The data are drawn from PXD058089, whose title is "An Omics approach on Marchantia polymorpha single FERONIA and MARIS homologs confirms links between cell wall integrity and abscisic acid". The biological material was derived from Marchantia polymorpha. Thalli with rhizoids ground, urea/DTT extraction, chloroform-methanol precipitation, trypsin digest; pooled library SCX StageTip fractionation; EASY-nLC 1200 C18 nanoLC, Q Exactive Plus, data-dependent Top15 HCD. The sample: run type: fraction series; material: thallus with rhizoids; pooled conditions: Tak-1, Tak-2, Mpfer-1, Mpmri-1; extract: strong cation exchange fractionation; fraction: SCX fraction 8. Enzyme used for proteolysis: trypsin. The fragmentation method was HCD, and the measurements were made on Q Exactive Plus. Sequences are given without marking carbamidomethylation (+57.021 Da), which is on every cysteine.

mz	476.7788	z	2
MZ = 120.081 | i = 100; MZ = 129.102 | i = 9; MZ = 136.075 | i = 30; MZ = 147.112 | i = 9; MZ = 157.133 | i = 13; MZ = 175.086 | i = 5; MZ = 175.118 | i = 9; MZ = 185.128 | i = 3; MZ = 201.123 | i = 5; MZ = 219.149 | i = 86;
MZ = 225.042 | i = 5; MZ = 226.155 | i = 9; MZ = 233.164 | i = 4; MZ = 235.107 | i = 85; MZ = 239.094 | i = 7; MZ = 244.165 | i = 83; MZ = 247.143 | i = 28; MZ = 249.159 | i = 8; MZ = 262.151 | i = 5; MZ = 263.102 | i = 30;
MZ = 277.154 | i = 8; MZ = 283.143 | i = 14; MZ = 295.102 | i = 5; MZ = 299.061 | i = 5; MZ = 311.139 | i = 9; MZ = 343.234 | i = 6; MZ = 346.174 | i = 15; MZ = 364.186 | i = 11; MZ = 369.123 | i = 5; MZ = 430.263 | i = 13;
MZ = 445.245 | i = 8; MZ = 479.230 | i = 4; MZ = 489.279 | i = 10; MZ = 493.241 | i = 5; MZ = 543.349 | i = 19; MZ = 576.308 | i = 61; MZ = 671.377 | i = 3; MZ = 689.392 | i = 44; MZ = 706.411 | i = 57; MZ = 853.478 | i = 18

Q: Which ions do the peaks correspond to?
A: 147.112 [y1], 244.165 [y2], 343.234 [y3], 430.263 [y4], 543.349 [y5], 706.411 [y6], 853.478 [y7], 247.143 [b2], 129.102 [y1-H2O], 226.155 [y2-H2O], 219.149 [a2], 201.123 [internal-LS], 249.159 [internal-YL-CO], 277.154 [internal-YL], 283.143 [internal-FY-CO], 311.139 [internal-FY], 346.174 [internal-YLS-H2O], 364.186 [internal-YLS], 120.081 [Imm-F], 136.075 [Imm-Y]

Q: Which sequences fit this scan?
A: VFYLSVPK - 99%

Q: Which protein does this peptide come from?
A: Glucose-6-phosphate 1-dehydrogenase (Mp_7g18890, A0AAF6C188), residues 279 to 286; the same sequence is also encoded elsewhere (other genes: 1).

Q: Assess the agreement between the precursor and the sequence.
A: A theoretical m/z of 476.7788 puts the error at +0.1 ppm.